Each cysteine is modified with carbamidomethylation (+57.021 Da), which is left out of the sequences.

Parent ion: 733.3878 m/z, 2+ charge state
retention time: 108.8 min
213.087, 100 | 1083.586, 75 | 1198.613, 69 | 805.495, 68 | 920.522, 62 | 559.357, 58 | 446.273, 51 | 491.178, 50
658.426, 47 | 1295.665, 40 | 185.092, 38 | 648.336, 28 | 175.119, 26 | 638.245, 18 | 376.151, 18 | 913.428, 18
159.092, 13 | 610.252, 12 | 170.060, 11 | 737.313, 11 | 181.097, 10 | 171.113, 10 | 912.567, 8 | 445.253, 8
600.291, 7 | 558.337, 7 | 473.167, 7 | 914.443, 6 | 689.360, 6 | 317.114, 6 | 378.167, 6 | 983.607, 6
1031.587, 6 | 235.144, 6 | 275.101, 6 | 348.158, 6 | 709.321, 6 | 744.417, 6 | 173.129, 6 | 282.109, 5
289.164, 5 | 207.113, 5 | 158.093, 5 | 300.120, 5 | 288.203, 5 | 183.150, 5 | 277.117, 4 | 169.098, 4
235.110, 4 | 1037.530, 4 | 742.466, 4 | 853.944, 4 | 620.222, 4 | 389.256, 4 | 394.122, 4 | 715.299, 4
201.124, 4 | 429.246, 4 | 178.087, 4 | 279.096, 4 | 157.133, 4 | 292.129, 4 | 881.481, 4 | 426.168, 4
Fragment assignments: 158.093: y1-NH3; 171.113: b2; 175.119: y1; 185.092: internal PD-CO; 213.087: internal PD; 279.096: internal DY; 288.203: y2; 376.151: internal PDY; 394.122: internal DYD; 426.168: internal YDF; 429.246: y4-NH3; 446.273: y4; 491.178: internal PDYD; 559.357: y5; 638.245: internal PDYDF; 648.336: y11(2+); 658.426: y6; 737.313: internal PDYDFV; 805.495: y7; 920.522: y8; 1083.586: y9; 1198.613: y10; 1295.665: y11
Plausible peptides:
1. GIPDYDFVIGTLR (near certain, 99%)
Molecular formula: C68H104N16O20
Calculated mass: 1464.7613 Da
Precursor mass error: -0.2 ppm
Matched intensity: 76%
Cleavages seen: 10 of 12
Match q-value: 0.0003
Protein: Ubiquitin fusion degradation protein 1 homolog (A0A8R2AJ23)
Protein's organism: Bombyx mori
Measured neutral mass: 1464.761 Da
Order taken from the database: G1-I2, G10-T11

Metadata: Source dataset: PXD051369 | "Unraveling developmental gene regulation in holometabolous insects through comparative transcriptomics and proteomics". Taxonomy: Bombyx mori. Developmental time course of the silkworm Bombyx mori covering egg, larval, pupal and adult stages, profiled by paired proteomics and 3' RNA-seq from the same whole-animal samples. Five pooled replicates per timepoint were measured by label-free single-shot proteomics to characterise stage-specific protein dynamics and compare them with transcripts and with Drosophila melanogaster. Recorded for this sample: material: whole animal; time: egg, freshly laid (white); stage: egg. Digestion protease: trypsin. MS/MS on Orbitrap Exploris 480, fragmentation by HCD.